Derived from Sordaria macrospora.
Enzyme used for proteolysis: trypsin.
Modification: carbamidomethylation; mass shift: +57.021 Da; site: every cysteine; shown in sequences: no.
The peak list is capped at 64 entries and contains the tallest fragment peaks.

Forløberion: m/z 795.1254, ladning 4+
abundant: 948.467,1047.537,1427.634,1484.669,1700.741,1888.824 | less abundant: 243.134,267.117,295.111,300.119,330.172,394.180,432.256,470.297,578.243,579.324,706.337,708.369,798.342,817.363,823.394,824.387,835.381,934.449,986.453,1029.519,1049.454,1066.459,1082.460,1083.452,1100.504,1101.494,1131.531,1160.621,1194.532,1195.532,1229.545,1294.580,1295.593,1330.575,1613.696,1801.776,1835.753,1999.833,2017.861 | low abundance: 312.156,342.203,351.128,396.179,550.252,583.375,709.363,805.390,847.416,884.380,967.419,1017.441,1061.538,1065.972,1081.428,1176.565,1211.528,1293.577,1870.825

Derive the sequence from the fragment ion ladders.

Neutral precursor mass: 3176.472 Da, from m/z 795.1254 at charge 4+.

Here is the y series, read from the C-terminus and starting from water plus a proton (19.018):
y(n) 432.256: +413.238 = residues not identified by this step
y(n) 579.324: +147.068 = F
y(n) 708.369: +129.045 = E
y(n) 823.394: +115.025 = D
y(n) 986.453: +163.059 = Y
y(n) 1100.504: +114.051 = N
y(n) 1229.545: +129.041 = E
y(n) 1330.575: +101.030 = T
y(n) 1427.634: +97.059 = P
y(n) 1484.669: +57.035 = G
y(n) 1613.696: +129.027 = E
y(n) 1700.741: +87.045 = S
y(n) 1801.776: +101.035 = T
y(n) 1888.824: +87.048 = S
y(n) 2017.861: +129.037 = E
Interval from the last y ion to the full peptide (MH+): 1159.62 = residues not identified by this step

Here is the b series, read from the N-terminus and starting from a proton (1.007):
b(n) 578.243: +577.236 = residues not identified by this step
b(n) 706.337: +128.094 = K
b(n) 835.381: +129.044 = E
b(n) 948.467: +113.086 = L/I
b(n) 1047.537: +99.070 = V
b(n) 1160.621: +113.084 = L/I

Result: [577.236]KELVLESTSEGPTENYDEF[413.238], incomplete where a mass is shown. Mass does not tell L from I, so L stands for either.

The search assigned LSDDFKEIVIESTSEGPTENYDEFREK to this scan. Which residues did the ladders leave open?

- LSDDF: calculated 577.238, observed 577.236
- REK: calculated 413.239, observed 413.238
The peptide's calculated mass is 3176.467 Da.

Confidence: 0.99
Fragment assignments: b(9) = 1047.54, y(12) = 1484.67, b(8) = 948.47, y(11) = 1427.63, y(14) = 1700.74, y(16) = 1888.82, y(17) = 2017.86, b(7) = 835.38, y(15) = 1801.78, y(8) = 1100.50, y(13) = 1613.70, y(9) = 1229.55, y(5) = 708.37, y(7) = 986.45, y(6) = 823.39, b(10) = 1160.62, y(17)-H2O = 1999.83, y(4) = 579.32, internal-EI = 243.13, internal-KEIV = 470.30, y(10) = 1330.58, b(7)-H2O = 817.36, b(9)-H2O = 1029.52, y(3) = 432.26, b(5) = 578.24, y(13)-H2O++ = 798.34, b(6) = 706.34, y(9)-H2O = 1211.53, internal-EIV = 342.20, y(6)-H2O = 805.39, y(16)-H2O = 1870.83, b(15)++ = 847.42, y(18)++ = 1065.97, a(5) = 550.25